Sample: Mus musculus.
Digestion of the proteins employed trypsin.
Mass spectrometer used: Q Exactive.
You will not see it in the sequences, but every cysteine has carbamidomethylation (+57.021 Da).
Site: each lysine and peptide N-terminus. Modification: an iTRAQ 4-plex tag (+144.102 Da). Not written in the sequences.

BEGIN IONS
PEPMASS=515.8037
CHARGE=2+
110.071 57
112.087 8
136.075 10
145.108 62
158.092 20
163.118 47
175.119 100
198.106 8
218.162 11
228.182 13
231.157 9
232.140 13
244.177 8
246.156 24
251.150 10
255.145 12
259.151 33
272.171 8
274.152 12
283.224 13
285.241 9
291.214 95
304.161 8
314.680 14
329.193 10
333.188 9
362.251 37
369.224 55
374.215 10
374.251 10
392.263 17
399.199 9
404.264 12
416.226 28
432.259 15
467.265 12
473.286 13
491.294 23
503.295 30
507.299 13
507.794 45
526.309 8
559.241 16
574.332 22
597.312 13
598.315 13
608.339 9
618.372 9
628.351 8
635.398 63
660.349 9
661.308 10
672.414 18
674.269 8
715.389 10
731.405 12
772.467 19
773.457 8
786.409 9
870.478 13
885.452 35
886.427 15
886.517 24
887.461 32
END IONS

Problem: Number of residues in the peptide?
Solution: Residues: 7.

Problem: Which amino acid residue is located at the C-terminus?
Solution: The residue is arginine (R).

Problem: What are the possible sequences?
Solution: {"NHPLHIR": "85%"}

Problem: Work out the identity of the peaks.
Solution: 175.12 y_1 | 635.40 y_5 | 772.47 y_6 | 259.15 b_1 | 158.09 y_1-NH3 | 618.37 y_5-NH3 | 231.16 a_1 | 507.30 precursor-NH3²⁺ | 110.07 H immonium | 112.09 R-NH3 immonium | 145.11 tag ion